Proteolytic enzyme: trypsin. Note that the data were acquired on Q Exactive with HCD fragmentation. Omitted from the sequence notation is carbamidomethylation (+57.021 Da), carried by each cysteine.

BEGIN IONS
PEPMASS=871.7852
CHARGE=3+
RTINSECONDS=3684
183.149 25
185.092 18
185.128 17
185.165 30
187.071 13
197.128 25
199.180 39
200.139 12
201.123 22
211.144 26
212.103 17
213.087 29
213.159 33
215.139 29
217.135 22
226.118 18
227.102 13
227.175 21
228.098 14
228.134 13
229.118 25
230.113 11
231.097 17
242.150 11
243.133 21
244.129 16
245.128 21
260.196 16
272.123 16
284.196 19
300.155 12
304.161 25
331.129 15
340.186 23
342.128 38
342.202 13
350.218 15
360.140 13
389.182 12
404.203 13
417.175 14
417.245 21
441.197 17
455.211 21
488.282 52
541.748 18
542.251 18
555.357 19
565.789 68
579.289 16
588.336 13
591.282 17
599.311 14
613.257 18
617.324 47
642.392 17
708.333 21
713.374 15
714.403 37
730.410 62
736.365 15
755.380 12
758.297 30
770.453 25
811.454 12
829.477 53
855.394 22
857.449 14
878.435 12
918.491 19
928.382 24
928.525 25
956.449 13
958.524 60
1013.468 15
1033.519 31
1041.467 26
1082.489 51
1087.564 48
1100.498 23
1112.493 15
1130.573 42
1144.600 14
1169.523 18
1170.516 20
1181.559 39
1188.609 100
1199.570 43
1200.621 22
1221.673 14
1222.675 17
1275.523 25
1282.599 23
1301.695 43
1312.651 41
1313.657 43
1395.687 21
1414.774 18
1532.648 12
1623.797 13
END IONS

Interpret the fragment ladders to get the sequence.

The precursor ion at m/z 871.7852 carries charge 3+, so its neutral mass is 2612.334 Da.

y ladder, starting at 19.018 for water plus a proton, read from the C-terminus:
y2 304.161: +285.143 = tentatively E + R, or V + W, order unknown
y3 417.245: +113.084 = L/I
y4 488.282: +71.037 = A
y5 617.324: +129.042 = E
y6 730.410: +113.086 = L/I
y7 829.477: +99.067 = V
y8 958.524: +129.047 = E
y9 1087.564: +129.040 = E
y10 1188.609: +101.045 = T
y11 1301.695: +113.086 = L/I
y12 1414.774: +113.079 = L/I
Last y -> MH+ (whole peptide): 1198.57 = a stretch of undetermined residues

b-ion ladder, read starting at the N-terminus, from a single proton (1.007):
b 579.289: +578.282 = a stretch of undetermined residues
b 708.333: +129.044 = E
b 855.394: +147.061 = F
b 956.449: +101.055 = T
b 1013.468: +57.019 = G
b 1100.498: +87.030 = S
b 1199.570: +99.072 = V
b 1312.651: +113.081 = L/I

Reading, N- to C-terminus: <578.282>EFTGSVLLTEEVLEAL<285.143> (unresolved stretches are given as masses). L = Leu or Ile.

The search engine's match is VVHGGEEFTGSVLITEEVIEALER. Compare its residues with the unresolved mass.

578.282 Da is VVHGGE, whose residues add up to 578.281.
285.143 Da is ER, whose residues add up to 285.144.
The peptide's calculated mass is 2612.333 Da.

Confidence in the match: 0.99
Ions assigned:
ion	m/z
y2	304.161
y3	417.245
y4	488.282
y5	617.324
y6	730.410
y7	829.477
y8	958.524
y9	1087.564
y10	1188.609
y11	1301.695
y12	1414.774
b6	579.289
b7	708.333
b8	855.394
b9	956.449
b10	1013.468
b11	1100.498
b12	1199.570
b13	1312.651
b14^2+	713.374
y5-18	599.311
y21-18^2+	1130.573
b11-18	1082.489
b11-18^2+	541.748
b12-18	1181.559
b12-18^2+	591.282
internal-GSV-18	226.118
internal-GSV	244.129
internal-TEE-18	342.128
internal-EVI	342.202
internal-TEE	360.140
b11-18^2+ iso1	542.251
b13 iso1	1313.657